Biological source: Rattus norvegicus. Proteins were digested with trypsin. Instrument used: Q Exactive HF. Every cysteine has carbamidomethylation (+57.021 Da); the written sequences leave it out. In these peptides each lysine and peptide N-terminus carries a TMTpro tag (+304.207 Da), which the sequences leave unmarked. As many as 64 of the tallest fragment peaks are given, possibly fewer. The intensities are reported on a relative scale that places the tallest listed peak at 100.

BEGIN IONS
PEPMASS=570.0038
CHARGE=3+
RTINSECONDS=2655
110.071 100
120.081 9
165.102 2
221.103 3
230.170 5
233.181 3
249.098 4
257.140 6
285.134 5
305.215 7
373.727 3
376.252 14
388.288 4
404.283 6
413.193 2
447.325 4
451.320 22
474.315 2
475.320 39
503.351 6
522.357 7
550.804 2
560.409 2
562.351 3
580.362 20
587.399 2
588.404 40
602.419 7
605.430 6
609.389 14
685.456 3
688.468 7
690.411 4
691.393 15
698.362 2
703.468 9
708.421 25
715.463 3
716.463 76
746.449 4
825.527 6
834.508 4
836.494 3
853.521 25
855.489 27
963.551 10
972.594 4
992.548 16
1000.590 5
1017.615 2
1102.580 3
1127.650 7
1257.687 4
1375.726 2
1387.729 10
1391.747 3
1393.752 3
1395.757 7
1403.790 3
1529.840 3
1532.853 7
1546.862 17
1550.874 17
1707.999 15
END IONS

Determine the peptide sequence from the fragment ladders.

The precursor at m/z 570.0038 with charge 3+ has a neutral mass of 1706.990 Da.

Reading from the C-terminal end, the y series starts at water plus a proton (19.018):
y1 451.320: +432.302 = K(+304.21)
y2 580.362: +129.042 = E
y3 708.421: +128.059 = Q
y4 855.489: +147.068 = F
y5 992.548: +137.059 = H
Intact peptide (MH+) less the final y ion: 715.45 = residues left unassigned

b fragments, read from the N-terminus, starting with one proton (1.007):
b1 376.252: +375.245 = A with the terminal +304.21
b2 475.320: +99.068 = V
b3 588.404: +113.084 = L/I
b4 716.463: +128.059 = Q
b5 853.521: +137.058 = H
b6 1000.590: +147.069 = F
b8 1257.687: +257.097 = possibly A + W, or C(+57.02) + P, or E + Q
From: last b ion; to: whole peptide (MH+ - H2O); difference: 432.30 = K(+304.21)

The peptide assignment is AVIQHFQEK, for which the calculated mass is 1706.996 Da. Caveat: nothing in these steps tells L from I.

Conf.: 99%
Fragment ions: 451.320 (y_1), 580.362 (y_2), 708.421 (y_3), 855.489 (y_4), 992.548 (y_5), 376.252 (b_1), 475.320 (b_2), 588.404 (b_3), 716.463 (b_4), 853.521 (b_5), 1000.590 (b_6), 1257.687 (b_8), 562.351 (y_2-H2O), 690.411 (y_3-H2O), 691.393 (y_3-NH3), 836.494 (b_5-NH3), 447.325 (a_2), 560.409 (a_3), 688.468 (a_4), 825.527 (a_5), 972.594 (a_6), 1707.999 (precursor), 257.140 (internal-HF-CO), 285.134 (internal-HF), 413.193 (internal-QHF), 110.071 (immonium H), 120.081 (immonium F), 305.215 (cleaved tag)